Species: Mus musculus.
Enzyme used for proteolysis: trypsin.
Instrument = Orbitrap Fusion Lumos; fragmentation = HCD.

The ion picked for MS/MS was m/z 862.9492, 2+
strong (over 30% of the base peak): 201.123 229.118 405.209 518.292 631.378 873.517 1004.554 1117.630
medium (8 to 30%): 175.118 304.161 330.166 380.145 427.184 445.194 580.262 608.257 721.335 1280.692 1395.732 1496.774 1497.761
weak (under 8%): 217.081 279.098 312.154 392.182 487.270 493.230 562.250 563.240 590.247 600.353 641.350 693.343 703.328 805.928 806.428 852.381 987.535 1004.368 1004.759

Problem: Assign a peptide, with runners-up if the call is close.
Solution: DLTDYLMK[GG]ILTER
ID confidence: confident, 99%

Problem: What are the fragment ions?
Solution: 175.12 (y1); 201.12 (a2); 217.08 (int TD); 229.12 (b2); 279.10 (int DY); 304.16 (y2); 312.15 (b3-H2O); 330.17 (b3); 380.15 (int TDY); 392.18 (int DYL); 405.21 (y3); 427.18 (b4-H2O); 445.19 (b4); 487.27 (int LMK[GG]); 493.23 (int LTDY); 518.29 (y4); 580.26 (a5); 590.25 (b5-H2O); 600.35 (int LMK[GG]I); 608.26 (b5); 631.38 (y5); 693.34 (a6); 703.33 (b6-H2O); 721.34 (b6); 852.38 (b7); 873.52 (y6); 987.54 (y7-NH3); 1004.55 (y7); 1117.63 (y8); 1280.69 (y9); 1395.73 (y10); 1496.77 (y11)

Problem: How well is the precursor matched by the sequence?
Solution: The m/z should be 862.9480 in theory, so the error is +1.4 ppm.